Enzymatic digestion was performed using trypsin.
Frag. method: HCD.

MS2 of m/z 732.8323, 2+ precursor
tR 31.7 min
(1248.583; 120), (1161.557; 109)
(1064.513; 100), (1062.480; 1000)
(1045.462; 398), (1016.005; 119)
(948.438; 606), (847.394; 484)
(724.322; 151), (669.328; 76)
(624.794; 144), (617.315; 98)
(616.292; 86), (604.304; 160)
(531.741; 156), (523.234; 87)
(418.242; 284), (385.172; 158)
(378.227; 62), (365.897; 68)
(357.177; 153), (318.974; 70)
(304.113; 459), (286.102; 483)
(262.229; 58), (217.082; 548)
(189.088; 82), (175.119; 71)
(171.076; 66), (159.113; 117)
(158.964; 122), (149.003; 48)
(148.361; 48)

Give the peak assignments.
| m/z | ion |
|---|---|
| 189.088 | a2 |
| 217.082 | b2 |
| 286.102 | b3-H2O |
| 304.113 | b3 |
| 385.172 | b4-H2O |
| 418.242 | y3 |
| 523.234 | y9-NH3^2+ |
| 531.741 | y9^2+ |
| 604.304 | y5 |
| 624.794 | y11^2+ |
| 724.322 | p-NH3^2+ |
| 847.394 | y7 |
| 948.438 | y8 |
| 1045.462 | y9-NH3 |
| 1062.480 | y9 |
| 1161.557 | y10 |
| 1248.583 | y11 |

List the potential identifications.
#1 TDSVNTNEADRDK, probability 0.99

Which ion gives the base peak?
You are looking at y9 at m/z 1062.480, which corresponds to the last 9 residues (NTNEADRDK), charge 1+.